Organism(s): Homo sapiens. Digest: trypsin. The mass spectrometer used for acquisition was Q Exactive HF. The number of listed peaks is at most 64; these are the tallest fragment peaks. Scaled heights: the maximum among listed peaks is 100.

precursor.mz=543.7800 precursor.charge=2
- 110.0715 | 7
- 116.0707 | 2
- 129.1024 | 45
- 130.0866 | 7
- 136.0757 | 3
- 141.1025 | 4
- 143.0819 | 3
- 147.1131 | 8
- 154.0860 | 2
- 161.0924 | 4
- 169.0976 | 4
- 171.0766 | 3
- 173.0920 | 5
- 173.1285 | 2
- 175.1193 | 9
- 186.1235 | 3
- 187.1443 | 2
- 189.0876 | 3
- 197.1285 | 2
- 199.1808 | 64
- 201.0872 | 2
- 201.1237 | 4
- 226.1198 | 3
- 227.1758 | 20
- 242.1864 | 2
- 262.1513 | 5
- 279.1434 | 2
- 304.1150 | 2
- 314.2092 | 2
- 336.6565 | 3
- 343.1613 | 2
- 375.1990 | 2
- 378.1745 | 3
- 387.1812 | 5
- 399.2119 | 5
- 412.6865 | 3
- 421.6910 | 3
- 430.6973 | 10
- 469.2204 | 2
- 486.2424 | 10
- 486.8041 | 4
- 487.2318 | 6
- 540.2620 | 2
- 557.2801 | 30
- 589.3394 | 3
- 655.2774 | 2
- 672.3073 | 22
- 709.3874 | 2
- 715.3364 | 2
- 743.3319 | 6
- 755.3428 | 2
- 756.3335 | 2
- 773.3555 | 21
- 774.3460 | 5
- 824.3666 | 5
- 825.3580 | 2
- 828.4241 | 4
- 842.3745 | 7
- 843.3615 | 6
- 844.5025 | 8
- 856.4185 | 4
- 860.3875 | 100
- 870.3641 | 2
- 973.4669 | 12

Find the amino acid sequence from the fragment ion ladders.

The neutral mass is 1085.545 Da for the 2+ precursor at m/z 543.7800.

Beginning at water plus a proton (19.018), read the y ions from the C-terminus:
y1 175.1193: +156.1015 = R
y2 262.1513: +87.0320 = S
y3 399.2119: +137.0606 = H
y4 486.2424: +87.0305 = S
y5 557.2801: +71.0377 = A
y6 672.3073: +115.0272 = D
y7 773.3555: +101.0482 = T
y8 860.3875: +87.0320 = S
y9 973.4669: +113.0794 = L/I
Delta mass, final y ion to intact peptide (MH+): 113.09 = L/I

The b ladder begins at 1.007 (a proton) and is read from the N-terminus:
b2 227.1758: +226.1685 = possibly L/I + L/I
b3 314.2092: +87.0334 = S

Matched to LLSTDASHSR, 1085.547 Da calc. The ladders do not distinguish L from I.

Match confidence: 99%
Fragment annotation:
y_8 860.3875
a_2 199.1808
y_5 557.2801
y_6 672.3073
y_7 773.3555
b_2 227.1758
y_9 973.4669
y_4 486.2424
y_8^2+ 430.6973
y_1 175.1193
imm. H 110.0715
y_8-H2O 842.3745
y_8-NH3 843.3615
y_2 262.1513
y_7^2+ 387.1812
y_3 399.2119
int(LS) 201.1237
int(ST-CO) 161.0924
y_8-H2O^2+ 421.6910
int(ST) 189.0876
int(ST-H2O) 171.0766
y_6^2+ 336.6565
y_7-H2O^2+ 378.1745
b_3 314.2092
int(LS-CO) 173.1285
y_5^2+ 279.1434
y_7-NH3 756.3335
y_7-H2O 755.3428
int(STD) 304.1150
y_4-NH3 469.2204
y_6-NH3 655.2774